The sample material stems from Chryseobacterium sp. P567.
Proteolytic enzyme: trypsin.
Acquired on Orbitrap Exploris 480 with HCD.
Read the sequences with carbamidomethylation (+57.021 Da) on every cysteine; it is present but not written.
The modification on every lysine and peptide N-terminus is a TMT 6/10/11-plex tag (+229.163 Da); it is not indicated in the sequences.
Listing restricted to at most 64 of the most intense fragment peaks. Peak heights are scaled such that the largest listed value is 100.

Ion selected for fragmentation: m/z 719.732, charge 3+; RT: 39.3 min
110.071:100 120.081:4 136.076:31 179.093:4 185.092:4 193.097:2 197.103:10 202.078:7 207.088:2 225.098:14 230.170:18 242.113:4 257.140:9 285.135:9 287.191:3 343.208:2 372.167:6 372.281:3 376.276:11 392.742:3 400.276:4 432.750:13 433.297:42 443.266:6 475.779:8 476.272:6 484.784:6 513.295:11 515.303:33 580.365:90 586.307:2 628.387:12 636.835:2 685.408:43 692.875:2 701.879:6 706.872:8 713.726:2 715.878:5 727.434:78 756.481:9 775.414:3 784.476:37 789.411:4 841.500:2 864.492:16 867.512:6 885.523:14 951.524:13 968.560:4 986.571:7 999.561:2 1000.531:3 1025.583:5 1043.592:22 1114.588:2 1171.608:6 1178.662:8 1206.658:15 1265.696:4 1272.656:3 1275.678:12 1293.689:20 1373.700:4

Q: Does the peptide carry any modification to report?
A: No, none.

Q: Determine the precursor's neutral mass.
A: It is 2156.174 Da, since (m/z − 1.00728) × 3 gives that value.

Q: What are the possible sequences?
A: GLDLGVTTGYSHFFGK
Probability: 0.99

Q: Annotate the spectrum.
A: [(376.276, "y1"), (433.297, "y2"), (580.365, "y3"), (727.434, "y4"), (864.492, "y5"), (432.750, "y5++"), (951.524, "y6"), (1114.588, "y7"), (1171.608, "y8"), (586.307, "y8++"), (1272.656, "y9"), (636.835, "y9++"), (1373.700, "y10"), (287.191, "b1"), (400.276, "b2"), (515.303, "b3"), (628.387, "b4"), (685.408, "b5"), (784.476, "b6"), (885.523, "b7"), (986.571, "b8"), (1043.592, "b9"), (1206.658, "b10"), (1293.689, "b11"), (715.878, "b12++"), (789.411, "b13++"), (867.512, "b7-H2O"), (968.560, "b8-H2O"), (1025.583, "b9-H2O"), (1275.678, "b11-H2O"), (706.872, "b12-H2O++"), (372.281, "a2"), (756.481, "a6"), (1178.662, "a10"), (1265.696, "a11"), (713.726, "p-H2O+++"), (197.103, "int SH-CO"), (207.088, "int SH-H2O"), (225.098, "int SH"), (257.140, "int HF-CO"), (285.135, "int HF"), (372.167, "int SHF"), (110.071, "imm(H)"), (120.081, "imm(F)"), (136.076, "imm(Y)"), (230.170, "cleaved tag")]

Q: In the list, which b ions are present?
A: b1, b2, b3, b4, b5, b6, b7, b8, b9, b10, b11, b12 and b13.

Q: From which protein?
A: Uncharacterized protein (EG352_04360, A0A1Z3W0X0, Chryseobacterium indologenes), residues 57 to 72; number of other genes with the same peptide: 1.

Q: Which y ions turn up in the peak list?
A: y1, y2, y3, y4, y5, y6, y7, y8, y9 and y10.

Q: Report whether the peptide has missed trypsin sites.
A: The peptide contains none.